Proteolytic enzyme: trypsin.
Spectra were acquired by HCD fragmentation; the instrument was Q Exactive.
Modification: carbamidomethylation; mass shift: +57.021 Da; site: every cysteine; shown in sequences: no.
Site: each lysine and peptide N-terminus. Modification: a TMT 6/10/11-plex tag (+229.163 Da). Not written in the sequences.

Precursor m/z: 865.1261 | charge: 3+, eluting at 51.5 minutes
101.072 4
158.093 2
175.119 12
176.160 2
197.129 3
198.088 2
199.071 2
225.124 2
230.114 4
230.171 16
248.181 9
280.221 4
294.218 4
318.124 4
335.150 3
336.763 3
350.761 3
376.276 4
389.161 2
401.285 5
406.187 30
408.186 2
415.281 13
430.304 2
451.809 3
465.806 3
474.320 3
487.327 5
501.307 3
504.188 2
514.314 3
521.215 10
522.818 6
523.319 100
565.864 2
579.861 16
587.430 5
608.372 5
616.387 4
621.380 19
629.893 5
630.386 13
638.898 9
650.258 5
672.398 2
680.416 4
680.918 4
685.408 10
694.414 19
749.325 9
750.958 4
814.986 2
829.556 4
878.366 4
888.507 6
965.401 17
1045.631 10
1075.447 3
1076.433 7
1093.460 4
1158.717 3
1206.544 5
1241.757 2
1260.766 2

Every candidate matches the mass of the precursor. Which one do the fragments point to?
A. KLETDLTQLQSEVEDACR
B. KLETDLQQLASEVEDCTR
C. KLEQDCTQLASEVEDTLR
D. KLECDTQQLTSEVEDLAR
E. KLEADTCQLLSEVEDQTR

Option A, KLETDLTQLQSEVEDACR.

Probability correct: 99%
Annotated peaks:
- 175.119: y1
- 335.150: y2
- 406.187: y3
- 521.215: y4
- 650.258: y5
- 749.325: y6
- 878.366: y7
- 965.401: y8
- 1093.460: y9
- 1206.544: y10
- 587.430: b1
- 294.218: b1++
- 350.761: b2++
- 829.556: b3
- 415.281: b3++
- 465.806: b4++
- 1045.631: b5
- 523.319: b5++
- 1158.717: b6
- 579.861: b6++
- 630.386: b7++
- 694.414: b8++
- 750.958: b9++
- 814.986: b10++
- 158.093: y1-NH3
- 318.124: y2-NH3
- 389.161: y3-NH3
- 504.188: y4-NH3
- 1075.447: y9-H2O
- 1076.433: y9-NH3
- 514.314: b5-H2O++
- 1241.757: b7-H2O
- 621.380: b7-H2O++
- 685.408: b8-H2O++
- 230.114: internal TQ
- 101.072: Q immonium
- 230.171: whole tag